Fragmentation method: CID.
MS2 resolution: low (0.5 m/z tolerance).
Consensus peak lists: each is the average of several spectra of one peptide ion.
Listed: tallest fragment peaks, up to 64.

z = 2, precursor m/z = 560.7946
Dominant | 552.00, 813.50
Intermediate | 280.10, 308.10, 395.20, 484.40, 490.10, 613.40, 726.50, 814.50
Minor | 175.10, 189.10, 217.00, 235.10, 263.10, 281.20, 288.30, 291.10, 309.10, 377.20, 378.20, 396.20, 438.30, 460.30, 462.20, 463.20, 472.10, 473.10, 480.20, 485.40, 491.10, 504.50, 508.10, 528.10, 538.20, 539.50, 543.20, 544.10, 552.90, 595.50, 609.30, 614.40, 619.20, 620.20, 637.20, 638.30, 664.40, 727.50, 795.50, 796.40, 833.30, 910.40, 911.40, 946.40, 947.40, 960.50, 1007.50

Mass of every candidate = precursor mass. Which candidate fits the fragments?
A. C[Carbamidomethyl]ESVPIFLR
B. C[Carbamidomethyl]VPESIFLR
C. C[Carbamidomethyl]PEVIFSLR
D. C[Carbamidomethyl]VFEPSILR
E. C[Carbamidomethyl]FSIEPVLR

E
Totals of matched b and y ions: 6 for A, 5 for B, 5 for C, 5 for D and 13 for E.

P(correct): 99%
Fragment assignments: y_1 at 175.10, y_4 at 484.40, y_5 at 613.40, y_6 at 726.50, y_7 at 813.50, b_2 at 308.10, b_3 at 395.20, b_4 at 508.10, b_5 at 637.20, b_8 at 946.40, y_7-H2O at 795.50, b_2-NH3 at 291.10, b_3-H2O at 377.20, b_4-H2O at 490.10, b_5-H2O at 619.20, a_2 at 280.10, prec-H2O²⁺ at 552.00, b_3-H2O 13C at 378.20, b_3 13C at 396.20, y_4 13C at 485.40, b_4-H2O 13C at 491.10, y_5 13C at 614.40, b_5 13C at 638.30, y_6 13C at 727.50, y_7 13C at 814.50, b_8 13C at 947.40